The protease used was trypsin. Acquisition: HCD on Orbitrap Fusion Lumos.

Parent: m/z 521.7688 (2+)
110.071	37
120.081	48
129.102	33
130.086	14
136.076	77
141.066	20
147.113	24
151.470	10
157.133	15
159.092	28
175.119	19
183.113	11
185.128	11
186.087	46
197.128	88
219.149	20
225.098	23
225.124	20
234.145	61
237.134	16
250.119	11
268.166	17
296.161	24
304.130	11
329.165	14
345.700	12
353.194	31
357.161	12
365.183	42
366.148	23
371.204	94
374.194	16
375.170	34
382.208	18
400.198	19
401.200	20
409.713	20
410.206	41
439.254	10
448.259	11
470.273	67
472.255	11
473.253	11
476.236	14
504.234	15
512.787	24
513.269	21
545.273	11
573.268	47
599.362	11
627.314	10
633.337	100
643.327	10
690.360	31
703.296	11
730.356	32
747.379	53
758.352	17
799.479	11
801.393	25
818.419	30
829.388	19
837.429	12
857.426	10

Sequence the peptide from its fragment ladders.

For precursor m/z 521.7688 and charge 2+: neutral mass 1041.523 Da.

y series, C-terminal end first, starting from the mass of water plus a proton (19.018):
y1 147.113: +128.095 = K
y2 234.145: +87.032 = S
y3 371.204: +137.059 = H
y4 470.273: +99.069 = V
y5 633.337: +163.064 = Y
y6 747.379: +114.042 = N
y7 818.419: +71.040 = A
From the end of the y ladder to the whole peptide (MH+): 224.11 = residues left unassigned

Starting from a proton (1.007), the b series reads from the N-terminus:
b(n) 225.124: +224.117 = residues left unassigned
b(n) 296.161: +71.037 = A
b(n) 410.206: +114.045 = N
b(n) 573.268: +163.062 = Y

Together the steps give [gap 224.117]ANYVHSK, with each open stretch written as its mass.

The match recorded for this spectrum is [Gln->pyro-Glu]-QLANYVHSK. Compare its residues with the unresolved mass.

The gap of 224.117 is [Gln->pyro-Glu]-QL, calculated 224.116.
Whole peptide: calculated 1041.524 Da, measured 1041.523.

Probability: 0.99
What each peak is: 110.071 immonium H | 129.102 y1-H2O+ | 130.086 y1-NH3+ | 136.076 immonium Y | 147.113 y1+ | 157.133 internal-LA-CO | 185.128 internal-LA | 186.087 internal-AN | 197.128 a2+ | 225.098 internal-HS | 225.124 b2+ | 234.145 y2+ | 237.134 internal-VH | 268.166 a3+ | 296.161 b3+ | 353.194 y3-H2O+ | 371.204 y3+ | 374.194 y6++ | 382.208 a4+ | 400.198 internal-YVH | 401.200 y7-NH3++ | 409.713 y7++ | 410.206 b4+ | 470.273 y4+ | 545.273 a5+ | 573.268 b5+ | 633.337 y5+ | 730.356 y6-NH3+ | 747.379 y6+ | 801.393 y7-NH3+ | 818.419 y7+